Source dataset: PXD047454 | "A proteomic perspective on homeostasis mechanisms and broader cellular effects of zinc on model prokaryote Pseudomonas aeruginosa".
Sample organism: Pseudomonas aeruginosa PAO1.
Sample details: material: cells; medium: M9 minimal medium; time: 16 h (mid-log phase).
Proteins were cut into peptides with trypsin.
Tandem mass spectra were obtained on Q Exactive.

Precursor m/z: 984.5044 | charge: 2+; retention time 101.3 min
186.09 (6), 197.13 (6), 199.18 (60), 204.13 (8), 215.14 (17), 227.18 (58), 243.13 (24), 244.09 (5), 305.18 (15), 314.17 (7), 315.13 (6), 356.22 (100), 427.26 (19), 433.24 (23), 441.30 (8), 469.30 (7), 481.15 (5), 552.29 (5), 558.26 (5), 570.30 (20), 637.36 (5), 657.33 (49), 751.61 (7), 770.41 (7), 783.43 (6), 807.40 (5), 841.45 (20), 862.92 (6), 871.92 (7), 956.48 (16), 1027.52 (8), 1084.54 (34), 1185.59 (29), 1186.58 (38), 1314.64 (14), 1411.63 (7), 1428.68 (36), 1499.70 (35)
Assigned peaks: 204.13 (y2 +GK) | 305.18 (y3 +T) | 433.24 (y5 +GA) | 570.30 (y6 +H) | 657.33 (y7 +S) | 770.41 (y8 +I) | 841.45 (y9 +A) | 956.48 (y10 +D) | 1027.52 (y11 +A) | 1084.54 (y12 +G) | 1185.59 (y13 +T) | 1314.64 (y14 +E) | 1428.68 (y15 +N) | 1499.70 (y16 +A) | 227.18 (b2 +LI) | 356.22 (b3 +E) | 469.30 (b4 +I) | 783.43 (b7 +ANE) | 552.29 (y6-H2O) | 1411.63 (y15-NH3) | 862.92 (y18-NH3 2+) | 637.36 (b6-NH3) | 199.18 (a2) | 441.30 (a4) | 186.09 (internal AN) | 215.14 (internal IE-CO) | 243.13 (internal IE) | 244.09 (internal NE) | 314.17 (internal EIA) | 315.13 (internal ANE) | 427.26 (internal IEIA)
Putative peptide: LIEIANETGADAISHGATGK
How sure: 99%
Intensity explained: 90%
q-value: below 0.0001
Source protein: Argininosuccinate synthase (argG, Q9HY84)
Position in protein: 103-122
Protein's organism: Pseudomonas aeruginosa
Precursor neutral mass: 1966.994 Da
Order taken from the database: G16-A17, G19-K20